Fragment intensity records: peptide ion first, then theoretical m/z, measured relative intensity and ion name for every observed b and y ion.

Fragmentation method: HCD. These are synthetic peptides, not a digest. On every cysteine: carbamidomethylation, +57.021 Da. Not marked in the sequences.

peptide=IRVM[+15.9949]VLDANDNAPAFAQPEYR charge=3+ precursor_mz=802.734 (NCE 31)
175.119	12	y1
270.192	3	b2
338.182	29	y2
422.241	3	b7 2+
457.760	2	b8 2+
516.296	6	b4
539.769	21	y9 2+
564.278	48	y4
572.295	8	b10 2+
575.288	3	y10 2+
615.365	10	b5
629.316	3	b11 2+
664.835	15	b12 2+
692.336	16	y5
713.361	2	b13 2+
728.449	17	b6
763.373	30	y6
782.363	2	y14 2+
843.476	21	b7
910.442	35	y7
914.513	9	b8
981.479	21	y8
1028.556	5	b9
1078.532	100	y9
1116.541	3	b20 2+
1143.583	10	b10
1149.569	7	y10
1257.626	5	b11
1263.612	2	y11
1328.663	17	b12

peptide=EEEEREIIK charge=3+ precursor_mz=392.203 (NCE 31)
147.113	100	y1
187.144	2	y3 2+
259.092	2	b2
260.197	32	y2
329.716	19	y5 2+
373.281	5	y3
394.237	27	y6 2+
458.759	27	y7 2+
502.324	2	y4
523.280	5	y8 2+
673.279	6	b5

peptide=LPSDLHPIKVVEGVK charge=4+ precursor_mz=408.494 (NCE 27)
147.113	7	y1
211.144	4	b2
303.203	6	y3
323.543	7	y9 3+
369.229	1	y10 3+
379.742	2	y7 2+
406.924	3	y11 3+
413.203	6	b4
432.245	6	y4
445.266	2	y12 3+
474.277	14	y13 3+
484.811	29	y9 2+
501.293	2	b9 2+
506.628	100	y14 3+
531.314	7	y5
553.340	5	y10 2+
609.882	6	y11 2+
630.382	7	y6
663.346	2	b6
667.396	9	y12 2+
710.912	29	y13 2+
758.477	11	y7
871.561	2	y8
968.614	9	y9

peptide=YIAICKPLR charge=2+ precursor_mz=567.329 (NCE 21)
175.119	4	y1
277.155	37	b2
337.194	5	y5 2+
348.192	31	b3
385.256	15	y3
393.736	12	y6 2+
429.255	100	y7 2+
485.797	19	y8 2+
513.351	11	y4
673.381	41	y5
749.401	2	b6
786.465	23	y6
857.503	88	y7
959.538	3	b8

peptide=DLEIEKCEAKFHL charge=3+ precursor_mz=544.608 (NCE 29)
132.102	8	y1
229.118	39	b2
269.161	13	y2
308.184	6	y5 2+
358.161	20	b3
416.229	8	y3
452.721	3	y7 2+
471.245	2	b4
516.768	18	y8 2+
581.290	36	y9 2+
615.361	6	y5
637.832	61	y10 2+
682.332	1	b11 2+
702.353	100	y11 2+
744.404	4	y6
750.861	10	b12 2+
758.895	2	y12 2+
904.435	10	y7
1032.530	3	y8
1161.572	2	y9

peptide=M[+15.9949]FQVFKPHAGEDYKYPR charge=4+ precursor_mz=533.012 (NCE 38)
175.119	40	y1
272.172	43	y2
282.169	11	y4 2+
295.111	14	b2
363.700	42	y5 2+
412.532	4	y10 3+
421.214	4	y6 2+
423.170	17	b3
435.235	100	y3
444.883	6	y11 3+
514.246	4	y8 2+
536.604	3	y13 3+
549.764	12	y9 2+
563.330	38	y4
618.294	43	y10 2+
666.820	50	y11 2+
726.393	21	y5
730.868	9	y12 2+
804.402	12	y13 2+
841.420	10	y6
970.463	5	y7
1027.484	26	y8
1098.521	26	y9
1235.580	5	y10
1332.633	5	y11

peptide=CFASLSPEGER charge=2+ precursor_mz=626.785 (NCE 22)
175.119	2	y1
308.106	56	b2
361.183	2	y3
379.143	49	b3
466.175	15	b4
546.770	1	y10 2+
579.260	10	b5
587.278	48	y5
666.292	9	b6
674.310	80	y6
787.394	34	y7
874.427	65	y8
945.464	100	y9
1092.532	4	y10

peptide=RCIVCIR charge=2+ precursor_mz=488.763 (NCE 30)
175.119	100	y1
265.149	5	b4 2+
288.203	15	y2
345.165	6	b5 2+
430.223	14	b3
448.234	6	y3
529.292	45	b4
547.302	11	y4
660.386	26	y5
689.322	44	b5
802.406	36	b6
820.417	62	y6

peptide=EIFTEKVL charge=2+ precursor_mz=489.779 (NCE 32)
132.102	81	y1
231.170	21	y2
243.134	71	b2
295.181	5	y5 2+
359.265	85	y3
368.716	23	y6 2+
390.202	6	b3
488.308	58	y4
491.250	3	b4
589.356	100	y5
620.293	3	b5
736.424	79	y6
847.456	11	b7

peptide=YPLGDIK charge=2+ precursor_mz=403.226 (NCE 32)
147.113	58	y1
260.197	100	y2
261.123	14	b2
321.695	38	y6 2+
375.224	8	y3
432.245	44	y4
545.329	68	y5
546.256	8	b5
642.382	60	y6

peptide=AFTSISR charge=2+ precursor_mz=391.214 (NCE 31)
175.119	10	y1
219.113	15	b2
262.151	9	y2
320.160	1	b3
375.235	13	y3
462.267	37	y4
563.315	100	y5
710.383	5	y6

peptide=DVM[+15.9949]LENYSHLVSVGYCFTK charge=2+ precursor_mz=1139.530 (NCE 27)
248.160	10	y2
362.138	36	b3
395.229	8	y3
555.260	34	y4
604.265	12	b5
718.308	10	b6
775.344	95	y6
837.901	11	y14 2+
874.413	30	y7
881.371	25	b7
958.964	27	y16 2+
961.445	100	y8
1032.482	32	y17 2+
1060.513	47	y9
1082.016	26	y18 2+
1105.462	10	b9
1173.597	34	y10
1218.546	31	b10
1310.656	27	y11
1317.614	76	b11
1397.688	44	y12
1404.646	9	b12
1503.715	28	b13
1560.736	25	b14
1674.794	31	y14
1723.800	9	b15
1803.837	9	y15

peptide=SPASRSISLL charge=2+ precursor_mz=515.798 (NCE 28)
132.102	67	y1
185.092	20	b2
245.186	35	y2
256.129	7	b3
332.218	7	y3
350.193	10	b7 2+
393.709	29	b8 2+
450.251	32	b9 2+
472.282	35	y9 2+
499.262	6	b5
586.294	10	b6
688.435	7	y6
699.378	48	b7
775.467	24	y7
786.410	100	b8
846.504	56	y8
899.495	75	b9
943.557	3	y9

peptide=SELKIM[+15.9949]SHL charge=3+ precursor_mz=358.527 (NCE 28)
132.102	16	y1
217.082	36	b2
269.161	27	y2
308.660	3	y5 2+
356.193	39	y3
372.707	75	y6 2+
429.249	61	y7 2+
493.771	3	y8 2+
503.228	39	y4
616.312	100	y5
744.407	34	y6